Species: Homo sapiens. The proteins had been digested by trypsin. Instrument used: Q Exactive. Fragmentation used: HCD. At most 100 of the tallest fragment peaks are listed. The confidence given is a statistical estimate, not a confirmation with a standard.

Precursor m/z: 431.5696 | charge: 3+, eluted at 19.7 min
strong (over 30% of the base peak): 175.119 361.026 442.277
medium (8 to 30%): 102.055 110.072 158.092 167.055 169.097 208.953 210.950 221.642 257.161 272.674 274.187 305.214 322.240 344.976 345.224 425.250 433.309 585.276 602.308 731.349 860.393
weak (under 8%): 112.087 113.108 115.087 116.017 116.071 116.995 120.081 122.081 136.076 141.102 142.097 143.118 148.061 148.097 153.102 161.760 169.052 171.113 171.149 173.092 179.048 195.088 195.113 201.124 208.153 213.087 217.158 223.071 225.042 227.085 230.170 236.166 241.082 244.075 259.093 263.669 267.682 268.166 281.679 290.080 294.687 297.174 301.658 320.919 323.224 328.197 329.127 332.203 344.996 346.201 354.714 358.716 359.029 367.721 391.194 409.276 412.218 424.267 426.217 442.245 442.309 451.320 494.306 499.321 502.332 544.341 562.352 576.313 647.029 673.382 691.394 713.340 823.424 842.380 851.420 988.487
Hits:
1. (+304.21)-KEEC(+57.02)PAVR 0.95
PTMs: a TMTpro tag on the N-terminus and carbamidomethylation on C4 | Formula: C48[13C]7H94N14[15N]2O17S | Error: -0.7 ppm | Bond coverage: 7 of 7 | Residues whose order the peaks leave open: none
Explained peaks: 175.119 -> y(1), 274.187 -> y(2), 345.224 -> y(3), 442.277 -> y(4), 221.642 -> y(4)(2+), 602.308 -> y(5), 301.658 -> y(5)(2+), 731.349 -> y(6), 860.393 -> y(7), 433.309 -> b(1), 217.158 -> b(1)(2+), 562.352 -> b(2), 281.679 -> b(2)(2+), 691.394 -> b(3), 346.201 -> b(3)(2+), 851.420 -> b(4), 426.217 -> b(4)(2+), 158.092 -> y(1)-17, 257.161 -> y(2)-17, 328.197 -> y(3)-17, 424.267 -> y(4)-18, 425.250 -> y(4)-17, 585.276 -> y(5)-17, 713.340 -> y(6)-18, 842.380 -> y(7)-18, 544.341 -> b(2)-18, 272.674 -> b(2)-18(2+), 673.382 -> b(3)-18, 823.424 -> a(4), 141.102 -> internal PA-28, 143.118 -> internal AV-28, 169.097 -> internal PA, 171.113 -> internal AV, 241.082 -> internal EE-18, 259.093 -> internal EE, 268.166 -> internal PAV, 290.080 -> internal EC(+57.02), 329.127 -> internal C(+57.02)PA, 102.055 -> imm(E), 112.087 -> imm(R-17), 305.214 -> intact tag